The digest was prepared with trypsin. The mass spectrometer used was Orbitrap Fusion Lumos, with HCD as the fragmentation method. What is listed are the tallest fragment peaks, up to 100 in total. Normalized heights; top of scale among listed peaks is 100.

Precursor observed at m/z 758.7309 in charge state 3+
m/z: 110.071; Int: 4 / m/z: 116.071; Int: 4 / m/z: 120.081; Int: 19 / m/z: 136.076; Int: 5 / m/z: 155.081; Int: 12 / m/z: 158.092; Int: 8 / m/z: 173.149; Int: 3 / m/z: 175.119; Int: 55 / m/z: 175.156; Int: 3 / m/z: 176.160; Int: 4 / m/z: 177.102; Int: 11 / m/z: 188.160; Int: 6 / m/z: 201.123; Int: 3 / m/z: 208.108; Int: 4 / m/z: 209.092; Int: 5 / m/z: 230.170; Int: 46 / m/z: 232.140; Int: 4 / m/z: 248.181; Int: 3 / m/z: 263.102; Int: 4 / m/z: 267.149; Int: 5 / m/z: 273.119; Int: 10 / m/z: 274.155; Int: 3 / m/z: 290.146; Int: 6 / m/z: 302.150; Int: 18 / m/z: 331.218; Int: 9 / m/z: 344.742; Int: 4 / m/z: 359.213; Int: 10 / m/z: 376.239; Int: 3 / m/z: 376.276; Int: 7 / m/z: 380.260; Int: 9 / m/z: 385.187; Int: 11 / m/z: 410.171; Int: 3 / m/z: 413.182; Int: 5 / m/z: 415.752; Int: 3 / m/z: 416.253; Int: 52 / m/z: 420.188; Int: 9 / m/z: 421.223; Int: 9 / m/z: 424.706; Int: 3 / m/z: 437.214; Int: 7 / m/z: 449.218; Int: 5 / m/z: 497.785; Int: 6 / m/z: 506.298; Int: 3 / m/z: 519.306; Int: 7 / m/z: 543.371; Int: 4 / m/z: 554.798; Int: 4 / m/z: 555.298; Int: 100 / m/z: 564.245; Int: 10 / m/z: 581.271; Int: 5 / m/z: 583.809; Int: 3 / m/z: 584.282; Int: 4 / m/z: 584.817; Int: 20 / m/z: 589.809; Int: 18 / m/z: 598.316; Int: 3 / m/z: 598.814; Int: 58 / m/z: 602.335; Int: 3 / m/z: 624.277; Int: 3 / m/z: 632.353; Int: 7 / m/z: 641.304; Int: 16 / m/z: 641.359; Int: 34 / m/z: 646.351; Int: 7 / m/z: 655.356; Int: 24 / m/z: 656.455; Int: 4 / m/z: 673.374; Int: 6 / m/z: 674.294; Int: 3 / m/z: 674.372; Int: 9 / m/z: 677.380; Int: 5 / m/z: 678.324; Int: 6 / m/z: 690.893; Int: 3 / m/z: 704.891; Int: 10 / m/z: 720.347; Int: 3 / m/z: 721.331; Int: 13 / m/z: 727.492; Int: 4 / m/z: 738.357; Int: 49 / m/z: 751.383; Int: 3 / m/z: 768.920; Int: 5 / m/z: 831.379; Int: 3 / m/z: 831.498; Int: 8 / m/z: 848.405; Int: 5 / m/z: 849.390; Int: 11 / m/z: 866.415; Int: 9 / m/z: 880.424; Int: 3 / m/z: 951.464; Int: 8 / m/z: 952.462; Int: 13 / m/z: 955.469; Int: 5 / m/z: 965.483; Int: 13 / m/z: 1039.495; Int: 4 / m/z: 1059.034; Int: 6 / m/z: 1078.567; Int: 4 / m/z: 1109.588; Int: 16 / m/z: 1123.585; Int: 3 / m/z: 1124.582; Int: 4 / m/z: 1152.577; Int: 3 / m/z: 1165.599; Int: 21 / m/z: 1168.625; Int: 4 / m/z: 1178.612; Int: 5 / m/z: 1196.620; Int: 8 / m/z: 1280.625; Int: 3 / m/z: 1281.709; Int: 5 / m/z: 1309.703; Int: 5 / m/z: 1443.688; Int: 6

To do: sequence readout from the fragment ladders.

Precursor m/z = 758.7309, charge = 3+, neutral mass = 2273.171 Da.

y series, read from the C-terminus, beginning at water plus a proton (19.018):
y1 175.119: +156.101 = R
y2 290.146: +115.027 = D
y3 437.214: +147.068 = F
y4 584.282: +147.068 = F
y5 641.304: +57.022 = G
y6 738.357: +97.053 = P
y7 866.415: +128.058 = Q
y8 965.483: +99.068 = V
y9 1078.567: +113.084 = L/I
y10 1165.599: +87.032 = S
y11 1280.625: +115.026 = D
y12 1443.688: +163.063 = Y
How far from the last y ion to MH+? 830.49 = an unassigned stretch

Take a proton (1.007) as the start and read the b series from the N-terminus:
b1 359.213: +358.206 = E with the terminal +229.16
b3 831.498: +472.285 = a mass that would fit D + K(+229.16)
b5 1109.588: +278.090 = a mass that would fit D + Y, or F + M, or M + M(+15.99)
b6 1196.620: +87.032 = S
b7 1309.703: +113.083 = L/I

From these steps alone: (+229.16)-E[gap 472.285]YDSLVQPGFFDR. L = Leu or Ile.

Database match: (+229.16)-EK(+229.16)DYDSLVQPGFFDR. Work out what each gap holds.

472.285 = K(+229.16)D (calculated 472.285)
Whole peptide: calculated 2273.173 Da, measured 2273.171.

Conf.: very high
Fragment annotation: imm. F at 120.081; imm. Y at 136.076; internal PG at 155.081; y(1)-NH3 at 158.092; y(1) at 175.119; internal SL at 201.123; whole tag at 230.170; internal FD at 263.102; y(2)-NH3 at 273.119; y(2) at 290.146; internal PGF at 302.150; a(1) at 331.218; b(1) at 359.213; internal FFD at 410.171; b(3)²⁺ at 416.253; y(3)-NH3 at 420.188; y(7)-H2O²⁺ at 424.706; y(3) at 437.214; internal PGFF at 449.218; b(4)²⁺ at 497.785; b(5)²⁺ at 555.298; internal PGFFD at 564.245; y(4) at 584.282; b(6)-H2O²⁺ at 589.809; b(6)²⁺ at 598.814; y(5)-NH3 at 624.277; y(5) at 641.304; b(7)-H2O²⁺ at 646.351; b(7)²⁺ at 655.356; b(8)²⁺ at 704.891; y(6)-H2O at 720.347; y(6)-NH3 at 721.331; y(6) at 738.357; internal K(+229.16)DYD at 751.383; b(9)²⁺ at 768.920; b(3) at 831.498; y(7)-H2O at 848.405; y(7)-NH3 at 849.390; y(7) at 866.415; y(8) at 965.483; y(9) at 1078.567; b(5) at 1109.588; y(10) at 1165.599; a(6) at 1168.625; b(6)-H2O at 1178.612; b(6) at 1196.620; y(11) at 1280.625; a(7) at 1281.709; b(7) at 1309.703; y(12) at 1443.688